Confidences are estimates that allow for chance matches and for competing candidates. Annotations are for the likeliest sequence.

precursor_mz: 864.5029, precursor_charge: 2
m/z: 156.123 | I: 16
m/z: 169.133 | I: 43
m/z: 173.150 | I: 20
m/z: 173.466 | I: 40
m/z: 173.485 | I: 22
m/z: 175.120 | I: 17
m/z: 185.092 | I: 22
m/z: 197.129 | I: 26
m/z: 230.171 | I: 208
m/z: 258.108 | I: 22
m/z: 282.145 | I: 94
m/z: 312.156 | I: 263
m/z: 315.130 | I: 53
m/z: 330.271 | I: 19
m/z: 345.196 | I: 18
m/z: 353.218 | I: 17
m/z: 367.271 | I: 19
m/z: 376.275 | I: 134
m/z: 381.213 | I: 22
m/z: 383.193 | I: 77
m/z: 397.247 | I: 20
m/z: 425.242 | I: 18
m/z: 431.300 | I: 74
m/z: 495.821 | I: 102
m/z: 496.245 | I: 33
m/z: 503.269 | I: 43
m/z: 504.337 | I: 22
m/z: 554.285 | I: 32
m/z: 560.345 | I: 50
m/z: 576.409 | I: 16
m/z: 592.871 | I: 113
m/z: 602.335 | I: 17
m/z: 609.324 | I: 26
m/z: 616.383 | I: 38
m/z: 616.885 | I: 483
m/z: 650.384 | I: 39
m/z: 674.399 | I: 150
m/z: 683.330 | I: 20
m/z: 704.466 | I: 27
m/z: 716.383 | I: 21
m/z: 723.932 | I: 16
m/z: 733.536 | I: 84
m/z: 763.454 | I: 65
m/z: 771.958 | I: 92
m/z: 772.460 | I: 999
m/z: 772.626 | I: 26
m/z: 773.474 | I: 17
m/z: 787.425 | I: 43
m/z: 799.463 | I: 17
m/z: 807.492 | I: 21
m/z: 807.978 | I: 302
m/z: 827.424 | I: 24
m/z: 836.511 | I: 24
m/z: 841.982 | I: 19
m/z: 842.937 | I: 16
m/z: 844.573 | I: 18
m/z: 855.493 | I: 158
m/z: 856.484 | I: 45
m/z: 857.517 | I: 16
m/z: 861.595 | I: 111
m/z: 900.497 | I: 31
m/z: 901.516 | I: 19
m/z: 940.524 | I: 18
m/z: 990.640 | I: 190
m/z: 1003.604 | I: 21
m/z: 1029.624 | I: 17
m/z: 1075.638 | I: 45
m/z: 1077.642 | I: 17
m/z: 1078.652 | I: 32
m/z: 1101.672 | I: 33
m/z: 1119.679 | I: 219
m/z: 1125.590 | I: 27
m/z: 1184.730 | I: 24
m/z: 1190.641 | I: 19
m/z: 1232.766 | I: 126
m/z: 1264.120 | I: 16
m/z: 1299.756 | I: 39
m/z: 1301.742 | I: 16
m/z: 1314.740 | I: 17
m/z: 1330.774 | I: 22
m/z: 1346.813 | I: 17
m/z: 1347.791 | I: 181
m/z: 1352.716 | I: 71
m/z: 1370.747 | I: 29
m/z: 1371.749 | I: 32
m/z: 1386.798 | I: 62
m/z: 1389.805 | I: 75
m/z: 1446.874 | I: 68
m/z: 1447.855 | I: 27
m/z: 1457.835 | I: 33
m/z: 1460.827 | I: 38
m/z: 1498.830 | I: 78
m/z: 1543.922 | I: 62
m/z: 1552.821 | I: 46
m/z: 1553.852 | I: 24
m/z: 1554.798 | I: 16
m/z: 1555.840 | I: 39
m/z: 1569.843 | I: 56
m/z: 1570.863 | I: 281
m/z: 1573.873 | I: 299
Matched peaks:
376.28	y1 +K[TMT6plex]
733.54	y2 +K[TMT6plex]
861.60	y3 +Q
990.64	y4 +E
1119.68	y5 +E
560.35	y5^2
1232.77	y6 +L
616.89	y6^2
1347.79	y7 +D
674.40	y7^2
1446.87	y8 +V
723.93	y8^2
1543.92	y9 +P
772.46	y9^2
807.98	y10^2 +A
185.09	b2 +[Acetyl]-AA
282.15	b3 +P
381.21	b4 +V
496.25	b5 +D
609.32	b6 +L
1352.72	b10
844.57	y3-NH3
1101.67	y5-H2O
1330.77	y7-NH3
763.45	y9-H2O^2
799.46	y10-NH3^2
353.22	a4
855.49	prec-H2O^2
169.13	internal PV-CO
197.13	internal PV
258.11	internal EQ
312.16	internal PVD
383.19	internal APVD
425.24	internal PVDL
554.29	internal PVDLE
683.33	internal PVDLEE
230.17	tag ion
Interpretation: [Acetyl]-AAPVDLEEQK[TMT6plex]K[TMT6plex]
P(correct): 99%
Also possible: nothing close
Mods: acetylation on the N-terminus, a TMT 6/10/11-plex tag on K10 and a TMT 6/10/11-plex tag on K11
Theoretical neutral mass: 1726.9871 Da
Mass error: +2.4 ppm
Intensity explained: 63%
Bond coverage: 10 of 10
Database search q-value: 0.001
Organism: Chlamydomonas reinhardtii
Measured neutral mass: 1726.991 Da
Order not fixed by the main ion series: none
Likely also present: [TMT6plex]-DSAVNAIC[Carbamidomethyl]YGAK[TMT6plex] [z=2] - b3 503.27, y3 504.34, b4 602.34, b5 716.38, y5 827.42, b7 900.50, y8 1125.59

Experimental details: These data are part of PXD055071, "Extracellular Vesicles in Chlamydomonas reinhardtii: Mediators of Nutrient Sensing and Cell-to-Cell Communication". This sample is of Chlamydomonas reinhardtii origin. Recorded for this sample: material: extracellular vesicles from culture medium. Proteolysis was carried out with trypsin. Mass spectrometer: Orbitrap Fusion. Fragmentation method: HCD.